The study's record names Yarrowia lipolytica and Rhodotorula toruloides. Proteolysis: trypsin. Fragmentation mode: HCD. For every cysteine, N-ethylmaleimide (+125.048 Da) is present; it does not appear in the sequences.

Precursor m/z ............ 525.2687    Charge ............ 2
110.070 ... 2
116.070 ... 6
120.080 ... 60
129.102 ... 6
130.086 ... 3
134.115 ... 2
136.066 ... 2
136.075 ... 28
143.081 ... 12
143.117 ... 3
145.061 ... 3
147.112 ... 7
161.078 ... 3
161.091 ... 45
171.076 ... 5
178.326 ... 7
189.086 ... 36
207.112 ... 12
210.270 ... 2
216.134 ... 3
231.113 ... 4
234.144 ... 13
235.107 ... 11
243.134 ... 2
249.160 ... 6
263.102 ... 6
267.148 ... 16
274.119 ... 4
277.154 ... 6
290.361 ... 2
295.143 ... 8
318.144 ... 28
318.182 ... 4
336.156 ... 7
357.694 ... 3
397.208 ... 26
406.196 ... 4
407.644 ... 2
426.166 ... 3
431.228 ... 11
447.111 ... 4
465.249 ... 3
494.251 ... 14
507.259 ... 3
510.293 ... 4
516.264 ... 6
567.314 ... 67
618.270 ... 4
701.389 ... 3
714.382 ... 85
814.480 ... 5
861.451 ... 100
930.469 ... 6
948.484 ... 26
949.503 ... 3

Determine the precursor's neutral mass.
1048.523 Da; that is (m/z − 1.00728) times 2.

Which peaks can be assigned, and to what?
147.112 y_1 +K, 234.144 y_2 +S, 397.208 y_3 +Y, 510.293 y_4 +I, 567.314 y_5 +G, 714.382 y_6 +F, 357.694 y_6++, 861.451 y_7 +F, 431.228 y_7++, 948.484 y_8 +S, 189.086 b_2 +TS, 336.156 b_3 +F, 129.102 y_1-H2O, 130.086 y_1-NH3, 216.134 y_2-H2O, 930.469 y_8-H2O, 171.076 b_2-H2O, 318.144 b_3-H2O, 161.091 a_2, 516.264 prec-H2O++, 207.112 int. SF-CO, 235.107 int. SF, 249.160 int. IY-CO, 267.148 int. FF-CO, 277.154 int. IY, 295.143 int. FF, 318.182 int. FGI, 465.249 int. FFGI, 120.080 F immonium, 136.075 Y immonium

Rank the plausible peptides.
TSFFGIYSK, 99%

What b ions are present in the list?
b2 and b3.

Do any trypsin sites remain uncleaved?
No missed cleavages.

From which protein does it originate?
Iron permease FTR1 family-domain containing protein (AAT19DRAFT_15845, A0A2T0A4Z5, Rhodotorula toruloides), residues 334 to 342; it is shared, with other genes numbering 1.

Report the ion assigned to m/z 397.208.
Ion: y_3. m/z: 397.208. Corresponds to the last 3 residues (YSK), charge 1+.